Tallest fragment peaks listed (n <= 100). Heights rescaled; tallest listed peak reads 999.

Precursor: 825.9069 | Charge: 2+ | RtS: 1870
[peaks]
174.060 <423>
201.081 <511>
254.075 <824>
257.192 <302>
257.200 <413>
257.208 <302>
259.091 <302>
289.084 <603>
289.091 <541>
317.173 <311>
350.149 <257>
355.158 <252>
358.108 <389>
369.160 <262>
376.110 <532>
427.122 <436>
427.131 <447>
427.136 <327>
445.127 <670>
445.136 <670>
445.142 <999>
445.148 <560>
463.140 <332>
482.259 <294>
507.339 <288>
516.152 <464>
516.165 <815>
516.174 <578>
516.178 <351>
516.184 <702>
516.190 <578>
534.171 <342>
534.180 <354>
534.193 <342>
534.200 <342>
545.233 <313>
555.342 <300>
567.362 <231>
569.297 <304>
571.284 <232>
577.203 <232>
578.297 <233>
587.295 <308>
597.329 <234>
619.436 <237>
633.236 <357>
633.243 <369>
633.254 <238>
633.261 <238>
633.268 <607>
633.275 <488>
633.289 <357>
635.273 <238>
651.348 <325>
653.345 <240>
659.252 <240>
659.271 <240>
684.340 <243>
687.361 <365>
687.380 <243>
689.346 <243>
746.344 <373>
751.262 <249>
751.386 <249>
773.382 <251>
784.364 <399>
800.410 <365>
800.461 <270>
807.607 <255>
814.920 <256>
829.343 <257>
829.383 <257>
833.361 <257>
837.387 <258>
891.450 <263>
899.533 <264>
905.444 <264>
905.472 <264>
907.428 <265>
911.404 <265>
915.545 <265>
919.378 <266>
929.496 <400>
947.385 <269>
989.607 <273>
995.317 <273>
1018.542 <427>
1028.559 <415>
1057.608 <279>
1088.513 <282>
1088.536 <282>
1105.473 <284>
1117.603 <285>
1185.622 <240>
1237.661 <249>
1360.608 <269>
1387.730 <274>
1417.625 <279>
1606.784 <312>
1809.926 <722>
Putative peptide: (ac)-MDSSAVITQISKEEA (99%)
Mods: acetylation on the N-terminus
Chemical formula: C68H115N17O28S
Source protein: Carboxy-terminal domain RNA polymerase II polypeptide A small phosphatase 1 (CTDSP1, Q9GZU7)
Species: Homo sapiens
Order not fixed by the main ion series: S4-A5, T8-I10, S11-A15
Explained peaks: 174.060 -> b1; 289.084 -> b2; 358.108 -> b3-18; 376.110 -> b3; 445.136 -> b4-18; 516.174 -> b5-18; 534.180 -> b5; 633.254 -> b6; 746.344 -> b7; 829.383 -> b8-18; 905.444 -> y8; 1018.542 -> y9; 1088.536 -> b10; 1117.603 -> y10

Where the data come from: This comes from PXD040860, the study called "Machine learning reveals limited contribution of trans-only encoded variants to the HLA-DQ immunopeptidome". Sample origin: Homo sapiens. The workflow contained no protease digestion step. Source instrument: TripleTOF 5600.